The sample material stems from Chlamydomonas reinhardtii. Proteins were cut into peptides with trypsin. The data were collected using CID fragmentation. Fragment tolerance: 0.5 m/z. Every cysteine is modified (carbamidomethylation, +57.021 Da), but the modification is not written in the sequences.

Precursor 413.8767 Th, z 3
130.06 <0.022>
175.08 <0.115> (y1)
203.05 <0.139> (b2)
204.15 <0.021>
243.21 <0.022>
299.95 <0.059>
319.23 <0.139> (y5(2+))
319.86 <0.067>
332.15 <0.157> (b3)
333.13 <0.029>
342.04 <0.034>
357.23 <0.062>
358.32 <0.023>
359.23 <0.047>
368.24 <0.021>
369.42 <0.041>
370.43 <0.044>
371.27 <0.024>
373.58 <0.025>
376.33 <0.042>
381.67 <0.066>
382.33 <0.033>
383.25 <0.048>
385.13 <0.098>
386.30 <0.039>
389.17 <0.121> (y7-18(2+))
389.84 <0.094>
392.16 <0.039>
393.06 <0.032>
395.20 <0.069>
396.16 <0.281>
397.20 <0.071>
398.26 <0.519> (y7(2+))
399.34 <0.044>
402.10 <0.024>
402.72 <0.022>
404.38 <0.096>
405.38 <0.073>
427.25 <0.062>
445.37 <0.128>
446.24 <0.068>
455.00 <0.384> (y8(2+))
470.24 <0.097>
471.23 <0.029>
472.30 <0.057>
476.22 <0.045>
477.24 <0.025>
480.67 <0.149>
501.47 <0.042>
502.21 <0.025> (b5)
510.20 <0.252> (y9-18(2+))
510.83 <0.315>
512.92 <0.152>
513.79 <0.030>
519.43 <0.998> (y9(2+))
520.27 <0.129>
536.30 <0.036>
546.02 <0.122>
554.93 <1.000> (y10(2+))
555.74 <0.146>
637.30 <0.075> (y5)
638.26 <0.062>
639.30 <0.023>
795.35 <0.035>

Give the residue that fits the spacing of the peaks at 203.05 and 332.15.
Between the peaks lies a gap of 129.10, matching glutamate (E), for which the residue mass is 129.04.

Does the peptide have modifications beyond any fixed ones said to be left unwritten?
No, there is none to report.

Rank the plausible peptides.
* MAEIGTPIHDR, almost certain, 99%

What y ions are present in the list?
y1, y5, y7, y8, y9 and y10.